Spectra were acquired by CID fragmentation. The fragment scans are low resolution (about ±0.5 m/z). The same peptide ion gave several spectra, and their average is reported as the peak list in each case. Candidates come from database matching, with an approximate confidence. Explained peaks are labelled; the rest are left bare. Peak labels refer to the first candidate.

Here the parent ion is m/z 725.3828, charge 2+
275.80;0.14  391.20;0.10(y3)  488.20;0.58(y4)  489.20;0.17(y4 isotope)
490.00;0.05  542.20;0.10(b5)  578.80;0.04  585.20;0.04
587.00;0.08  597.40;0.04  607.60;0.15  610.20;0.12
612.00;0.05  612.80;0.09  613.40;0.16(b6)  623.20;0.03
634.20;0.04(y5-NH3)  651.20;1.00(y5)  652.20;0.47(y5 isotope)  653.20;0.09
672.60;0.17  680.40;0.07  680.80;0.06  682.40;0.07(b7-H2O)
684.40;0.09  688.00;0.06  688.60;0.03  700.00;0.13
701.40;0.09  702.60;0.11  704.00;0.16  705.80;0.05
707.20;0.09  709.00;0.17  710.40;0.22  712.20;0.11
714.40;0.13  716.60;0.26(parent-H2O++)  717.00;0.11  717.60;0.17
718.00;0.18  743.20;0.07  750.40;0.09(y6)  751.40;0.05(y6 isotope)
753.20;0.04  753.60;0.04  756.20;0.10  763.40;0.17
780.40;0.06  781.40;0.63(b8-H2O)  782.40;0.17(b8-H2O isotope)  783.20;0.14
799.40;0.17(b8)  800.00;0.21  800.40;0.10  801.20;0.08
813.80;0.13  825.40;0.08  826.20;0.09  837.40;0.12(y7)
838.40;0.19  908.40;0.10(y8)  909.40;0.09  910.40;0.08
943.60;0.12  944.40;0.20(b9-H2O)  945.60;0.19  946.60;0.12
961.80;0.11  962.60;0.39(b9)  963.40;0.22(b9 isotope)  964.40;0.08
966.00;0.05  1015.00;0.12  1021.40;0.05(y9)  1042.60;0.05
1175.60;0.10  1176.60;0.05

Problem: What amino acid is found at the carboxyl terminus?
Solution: The residue is arginine (R).

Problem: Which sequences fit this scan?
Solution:
- DISLIASVYPDTR: 99%

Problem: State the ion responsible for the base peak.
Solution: The peak at m/z 651.20 is assigned to y5, which represents the last 5 residues (YPDTR), charge 1+.

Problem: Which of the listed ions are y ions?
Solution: y3, y4, y5, y6, y7, y8 and y9.

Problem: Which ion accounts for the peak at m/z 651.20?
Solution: What appears at m/z 651.20 is y5, namely the last 5 residues (YPDTR), charge 1+.

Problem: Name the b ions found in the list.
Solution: b5, b6, b8 and b9.